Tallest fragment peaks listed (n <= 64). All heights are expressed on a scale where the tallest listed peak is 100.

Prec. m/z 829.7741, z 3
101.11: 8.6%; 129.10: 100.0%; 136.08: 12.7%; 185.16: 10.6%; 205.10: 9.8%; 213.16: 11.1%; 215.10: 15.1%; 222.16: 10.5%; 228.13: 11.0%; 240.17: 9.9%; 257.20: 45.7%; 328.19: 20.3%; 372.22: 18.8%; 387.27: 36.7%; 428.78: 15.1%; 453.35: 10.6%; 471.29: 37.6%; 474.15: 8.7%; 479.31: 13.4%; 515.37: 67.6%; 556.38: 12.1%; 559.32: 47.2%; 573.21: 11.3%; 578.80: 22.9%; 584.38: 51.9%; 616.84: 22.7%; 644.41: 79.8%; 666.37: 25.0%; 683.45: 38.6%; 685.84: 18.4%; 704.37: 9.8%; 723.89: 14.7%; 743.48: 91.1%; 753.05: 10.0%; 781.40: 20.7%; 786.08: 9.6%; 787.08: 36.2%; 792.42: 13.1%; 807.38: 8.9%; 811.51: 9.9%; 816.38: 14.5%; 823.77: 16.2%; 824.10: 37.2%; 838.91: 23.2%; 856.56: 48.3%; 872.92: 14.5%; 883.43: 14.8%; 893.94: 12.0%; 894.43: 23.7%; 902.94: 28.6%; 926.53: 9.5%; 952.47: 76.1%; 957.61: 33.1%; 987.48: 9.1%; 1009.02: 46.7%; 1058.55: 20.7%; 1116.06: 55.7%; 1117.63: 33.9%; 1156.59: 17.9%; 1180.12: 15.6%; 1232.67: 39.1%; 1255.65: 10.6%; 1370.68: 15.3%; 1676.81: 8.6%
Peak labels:
b2²⁺: 129.10
y6: 743.48
y5: 644.41
y16²⁺: 952.47
y4: 515.37
y19²⁺: 1116.06
b5: 584.38
y7: 856.56
y9²⁺: 559.32
y17²⁺: 1009.02
b2: 257.20
y10: 1232.67
b6: 683.45
b4: 471.29
parent-NH3³⁺: 824.10
y3: 387.27
y20³⁺: 787.08
y9: 1117.63
y8: 957.61
y15²⁺: 902.94
y11²⁺: 666.37
y15-NH3²⁺: 894.43
y14²⁺: 838.91
b10²⁺: 578.80
y10²⁺: 616.84
y13²⁺: 781.40
y18²⁺: 1058.55
int DVI: 328.19
b3: 372.22
b12²⁺: 685.84
b10: 1156.59
parent-H2O³⁺: 823.77
y20²⁺: 1180.12
b12: 1370.68
int DV: 215.10
y7²⁺: 428.78
y12²⁺: 723.89
b15²⁺: 872.92
b14²⁺: 816.38
y8²⁺: 479.31
a5: 556.38
y15-H2O²⁺: 893.94
y2-H2O: 213.16
int VQ: 228.13
b11: 1255.65
b7: 811.51
b2-NH3: 240.17
b8: 926.53
b14-H2O²⁺: 807.38
int QDDD: 474.15
y14: 1676.81
a1: 101.11
Match: KKDVIVQDDDVDC[+57.0215]TLVEKRVL
Probability: 0.99
Calculated mass: 2486.3050 Da
Precursor error: -1.8 ppm
Backbone bonds with an ion: 18 of 20
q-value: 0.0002
Protein's organism: Homo sapiens
Observed mass: 2486.300 Da
Order taken from the database: R19-L21

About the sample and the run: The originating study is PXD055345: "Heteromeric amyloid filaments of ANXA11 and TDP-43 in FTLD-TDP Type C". Sample from Homo sapiens. Sample conditions: material: prefrontal cortex, sarkosyl-insoluble filament extract; clinical group: FTLD-TDP type C; extract: sarkosyl-insoluble, chymotrypsin digest; fraction: 3. Cleaved with chymotrypsin. The spectra come from Q Exactive Plus, and fragmentation was by HCD.